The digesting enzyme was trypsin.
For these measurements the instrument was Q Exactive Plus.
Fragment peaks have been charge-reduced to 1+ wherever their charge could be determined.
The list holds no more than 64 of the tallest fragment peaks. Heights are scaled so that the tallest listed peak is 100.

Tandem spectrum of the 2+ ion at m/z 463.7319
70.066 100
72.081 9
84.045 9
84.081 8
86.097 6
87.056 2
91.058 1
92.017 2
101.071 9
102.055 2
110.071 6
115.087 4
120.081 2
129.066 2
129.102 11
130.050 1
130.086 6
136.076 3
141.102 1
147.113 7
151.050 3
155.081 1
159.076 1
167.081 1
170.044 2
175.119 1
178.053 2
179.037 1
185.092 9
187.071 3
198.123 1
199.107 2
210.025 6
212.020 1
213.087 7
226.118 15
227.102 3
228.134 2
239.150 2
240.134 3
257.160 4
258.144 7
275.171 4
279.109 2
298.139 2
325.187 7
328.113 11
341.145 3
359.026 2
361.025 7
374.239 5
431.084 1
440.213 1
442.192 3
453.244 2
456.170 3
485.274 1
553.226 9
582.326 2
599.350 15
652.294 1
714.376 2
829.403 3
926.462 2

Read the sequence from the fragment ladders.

The precursor is at m/z 463.7319, its charge is 2+, and its neutral mass is 925.449 Da.

y ions: C-terminus first, starting mass water plus a proton (19.018):
y1 147.113: +128.095 = K
y2 275.171: +128.058 = Q
y3 374.239: +99.068 = V
y5 599.350: +225.111 = a gap, perhaps P + Q
y6 714.376: +115.026 = D
y7 829.403: +115.027 = D
MH+ minus the last y ion: 97.05 = P

b ions, from the N-terminus, starting at a proton (1.007):
b2 213.087: +212.080 = a gap, perhaps D + P
b3 328.113: +115.026 = D
b5 553.226: +225.113 = a gap, perhaps P + Q
b6 652.294: +99.068 = V
Remaining mass between the last b ion and MH+ - H2O: 256.15 = a gap, perhaps K + Q

Together the steps give PDD(225.113 Da)VQK, with each open stretch written as its mass.

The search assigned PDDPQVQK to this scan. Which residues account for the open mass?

225.113 Da is PQ, whose residues add up to 225.111.
Whole peptide: calculated 925.451 Da, measured 925.449.

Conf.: 0.99
Interpreted peaks:
- Imm-P, 70.066
- internal PQ, 226.118
- y(5), 599.350
- y(1)-H2O, 129.102
- b(3), 328.113
- Imm-V, 72.081
- Imm-Q, 101.071
- Imm-Q-NH3, 84.045
- a(2), 185.092
- b(5), 553.226
- Imm-K-NH3, 84.081
- y(2)-NH3, 258.144
- y(1), 147.113
- b(2), 213.087
- internal PQV, 325.187
- y(1)-NH3, 130.086
- y(3), 374.239
- y(2), 275.171
- y(2)-H2O, 257.160
- y(7), 829.403
- internal DDPQ, 456.170
- internal DPQ, 341.145
- internal PQVQ, 453.244
- internal QV, 228.134
- y(5)-NH3, 582.326
- precursor, 926.462
- y(6), 714.376
- b(6), 652.294
- internal PQ-CO, 198.123
- internal DPQV, 440.213
- y(4)-NH3, 485.274